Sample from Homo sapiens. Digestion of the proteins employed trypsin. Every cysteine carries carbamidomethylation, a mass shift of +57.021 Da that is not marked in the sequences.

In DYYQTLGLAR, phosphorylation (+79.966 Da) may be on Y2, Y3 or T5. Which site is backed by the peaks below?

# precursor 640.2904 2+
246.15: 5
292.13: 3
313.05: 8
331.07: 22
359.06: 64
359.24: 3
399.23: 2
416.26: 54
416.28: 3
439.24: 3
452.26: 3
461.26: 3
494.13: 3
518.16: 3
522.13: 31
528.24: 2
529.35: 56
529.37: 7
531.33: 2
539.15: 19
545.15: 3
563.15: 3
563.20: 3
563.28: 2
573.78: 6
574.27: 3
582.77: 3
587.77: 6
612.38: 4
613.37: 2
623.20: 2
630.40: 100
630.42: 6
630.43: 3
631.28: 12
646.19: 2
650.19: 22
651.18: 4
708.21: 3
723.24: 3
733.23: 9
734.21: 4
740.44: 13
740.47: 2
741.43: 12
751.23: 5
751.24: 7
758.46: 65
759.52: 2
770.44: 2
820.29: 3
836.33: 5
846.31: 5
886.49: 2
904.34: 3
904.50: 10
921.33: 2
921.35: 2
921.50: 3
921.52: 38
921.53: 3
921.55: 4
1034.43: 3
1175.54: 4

Putting the modification on Y2 matches b2 at 359.06, y8(2+) at 461.26 and y8 at 921.52; putting it on Y3 does not. The ion evidence from b2 at 359.06, y6 at 630.40 and y7 at 758.46 matches a modified Y2 and not a modification on T5. The residue carrying it is Y2: DY[Phospho]YQTLGLAR.

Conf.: 99%
What each peak is: 246.15 is y2, 292.13 is internal YQ, 331.07 is a2, 359.06 is b2, 359.24 is y3, 399.23 is y4-17, 416.26 is y4, 452.26 is y8-18(2+), 461.26 is y8(2+), 494.13 is a3, 522.13 is b3, 529.35 is y5, 573.78 is y9-18(2+), 574.27 is y9-17(2+), 582.77 is y9(2+), 612.38 is y6-18, 613.37 is y6-17, 630.40 is y6, 631.28 is precursor-18(2+), 650.19 is b4, 723.24 is a5, 733.23 is b5-18, 734.21 is b5-17, 740.44 is y7-18, 741.43 is y7-17, 751.24 is b5, 758.46 is y7, 846.31 is b6-18, 904.50 is y8-17, 921.33 is b7, 921.52 is y8, 1034.43 is b8